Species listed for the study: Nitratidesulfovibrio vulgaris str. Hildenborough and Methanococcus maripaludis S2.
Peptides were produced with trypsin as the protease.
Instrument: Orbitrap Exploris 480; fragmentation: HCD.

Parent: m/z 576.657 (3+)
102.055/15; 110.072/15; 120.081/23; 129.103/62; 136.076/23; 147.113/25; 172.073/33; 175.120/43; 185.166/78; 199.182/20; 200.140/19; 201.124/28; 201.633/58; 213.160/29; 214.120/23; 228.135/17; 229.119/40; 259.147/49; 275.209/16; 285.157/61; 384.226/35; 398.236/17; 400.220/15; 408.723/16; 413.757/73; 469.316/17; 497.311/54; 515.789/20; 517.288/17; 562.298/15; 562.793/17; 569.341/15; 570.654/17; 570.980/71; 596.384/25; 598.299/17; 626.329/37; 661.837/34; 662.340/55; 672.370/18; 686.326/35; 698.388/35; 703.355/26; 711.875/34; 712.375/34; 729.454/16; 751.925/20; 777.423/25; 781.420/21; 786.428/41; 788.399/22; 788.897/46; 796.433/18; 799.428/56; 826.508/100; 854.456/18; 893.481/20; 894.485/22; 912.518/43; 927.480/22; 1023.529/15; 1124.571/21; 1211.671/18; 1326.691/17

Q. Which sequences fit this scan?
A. RVEALETLLADDARR (confidence 99%)

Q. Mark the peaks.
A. imm(E) at 102.06 | y1 at 175.12 | y3^2+ at 201.63 | y4^2+ at 259.15 | b7^2+ at 400.22 | y7^2+ at 408.72 | y9^2+ at 515.79 | y4 at 517.29 | b5 at 569.34 | prec-H2O^3+ at 570.65 | prec-NH3^3+ at 570.98 | y12^2+ at 672.37 | y6-NH3 at 686.33 | b6 at 698.39 | y6 at 703.36 | b14^2+ at 777.42 | b7-H2O at 781.42 | y14^2+ at 786.43 | b7 at 799.43 | b8 at 912.52 | b11 at 1211.67 | b12 at 1326.69

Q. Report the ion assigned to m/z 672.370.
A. Assignment for m/z 672.370: y12^2+, i.e. the last 12 residues (ALETLLADDARR), charge 2+.

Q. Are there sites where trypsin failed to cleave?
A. Yes, 2: after R1 and R14.